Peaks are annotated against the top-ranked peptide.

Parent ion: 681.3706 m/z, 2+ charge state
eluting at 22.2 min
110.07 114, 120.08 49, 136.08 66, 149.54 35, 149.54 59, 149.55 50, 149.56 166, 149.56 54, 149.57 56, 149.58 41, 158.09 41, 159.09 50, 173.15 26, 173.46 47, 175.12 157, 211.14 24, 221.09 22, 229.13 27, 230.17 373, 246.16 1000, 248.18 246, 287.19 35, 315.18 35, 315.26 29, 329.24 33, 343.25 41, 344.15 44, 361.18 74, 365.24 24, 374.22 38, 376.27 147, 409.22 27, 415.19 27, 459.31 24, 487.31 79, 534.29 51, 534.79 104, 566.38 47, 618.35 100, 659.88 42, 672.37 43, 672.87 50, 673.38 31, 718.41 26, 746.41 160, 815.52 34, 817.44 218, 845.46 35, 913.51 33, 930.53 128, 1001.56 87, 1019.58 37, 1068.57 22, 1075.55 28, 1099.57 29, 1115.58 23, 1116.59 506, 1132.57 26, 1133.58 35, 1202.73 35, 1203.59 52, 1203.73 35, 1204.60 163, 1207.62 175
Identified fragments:
175.12  y1+ +R
246.16  y2+ +A
361.18  y3+ +N(+0.98)
1075.55  y10+
287.19  b1+ +(+229.16)-G
374.22  b2+ +S
487.31  b3+ +L
618.35  b4+ +M
746.41  b5+ +Q
817.44  b6+ +A
930.53  b7+ +I
1001.56  b8+ +A
1116.59  b9+ +N(+0.98)
158.09  y1-NH3+
229.13  y2-NH3+
344.15  y3-NH3+
415.19  y4-NH3+
1099.57  b9-NH3+
459.31  a3+
718.41  a5+
672.37  precursor-H2O++
672.87  precursor-NH3++
230.17  cleaved tag
Leading candidate: (+229.16)-GSLMQAIAN(+0.98)AR
Conf.: almost certain
Not ruled out: none
PTMs: a TMT 6/10/11-plex tag on the N-terminus and deamidation on N9; Molecular formula: C54[13C]4H101N16[15N]O18S; Calculated monoisotopic mass: 1360.7336 Da; Explained intensity: 58%; Bond coverage: 10 of 10; Protein match: Putative very-long-chain protein (CTHT_0040520, G0SA02); Organism: Chaetomium thermophilum; Measured neutral mass: 1360.727 Da

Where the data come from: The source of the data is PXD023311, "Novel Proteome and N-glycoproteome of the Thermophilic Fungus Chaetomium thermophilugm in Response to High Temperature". The sample derives from Thermochaetoides thermophila. Sample conditions: strain: CGMCC 3.17990; material: mycelium; medium: CCM medium; time: 3 days growth; temperature: 30, 50 and 55 °C mixed in one TMT set; fraction: 12. Peptides were produced with trypsin as the protease. For these measurements the instrument was Q Exactive Plus and fragmentation was done by HCD.